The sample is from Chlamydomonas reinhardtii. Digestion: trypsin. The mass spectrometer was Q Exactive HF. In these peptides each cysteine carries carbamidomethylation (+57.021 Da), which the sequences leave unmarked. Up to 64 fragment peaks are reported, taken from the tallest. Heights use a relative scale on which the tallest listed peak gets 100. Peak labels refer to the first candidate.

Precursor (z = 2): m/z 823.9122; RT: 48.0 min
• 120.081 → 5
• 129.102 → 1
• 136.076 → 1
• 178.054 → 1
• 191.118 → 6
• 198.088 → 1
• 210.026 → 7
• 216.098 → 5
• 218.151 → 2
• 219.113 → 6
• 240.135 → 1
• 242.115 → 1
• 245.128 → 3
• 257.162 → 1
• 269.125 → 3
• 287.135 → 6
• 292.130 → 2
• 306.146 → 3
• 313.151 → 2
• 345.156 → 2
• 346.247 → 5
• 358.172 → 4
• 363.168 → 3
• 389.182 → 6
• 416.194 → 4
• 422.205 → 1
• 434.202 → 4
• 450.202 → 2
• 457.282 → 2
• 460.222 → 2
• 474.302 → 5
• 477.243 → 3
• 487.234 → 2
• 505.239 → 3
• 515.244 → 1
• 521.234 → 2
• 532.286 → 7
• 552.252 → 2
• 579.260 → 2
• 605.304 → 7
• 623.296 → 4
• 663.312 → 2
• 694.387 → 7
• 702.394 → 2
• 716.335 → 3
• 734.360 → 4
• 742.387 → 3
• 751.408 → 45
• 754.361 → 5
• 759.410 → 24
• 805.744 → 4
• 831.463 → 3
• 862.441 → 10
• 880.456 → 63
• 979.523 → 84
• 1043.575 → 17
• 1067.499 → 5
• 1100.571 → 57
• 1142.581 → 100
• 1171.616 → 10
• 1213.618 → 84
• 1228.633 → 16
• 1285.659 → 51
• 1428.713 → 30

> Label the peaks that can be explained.
Imm-F (120.08); y1-H2O (129.10); Imm-Y (136.08); a2 (191.12); int ASG-H2O (198.09); int ASG (216.10); y2 (218.15); b2 (219.11); int QK (257.16); int ASGA (287.14); int YQ (292.13); b3 (306.15); b4-H2O (345.16); y3 (346.25); b4 (363.17); b5-H2O (416.19); b5 (434.20); y4-NH3 (457.28); y4 (474.30); a6 (477.24); b6-H2O (487.23); b6 (505.24); y6 (694.39); y7 (751.41); y8-H2O (862.44); y8 (880.46); y9 (979.52); y10 (1142.58); y11 (1213.62); y14 (1428.71)

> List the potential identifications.
FASGAAYVEGGYQKAK (99%)
Likely also present: GGSASGGAGGGGLGGLGGGVSR, charge 2, m/z 822.91; its peaks: y6 (532.29); y8 (702.39); y9 (759.41); y15 (1171.62); y16 (1228.63); y17 (1285.66)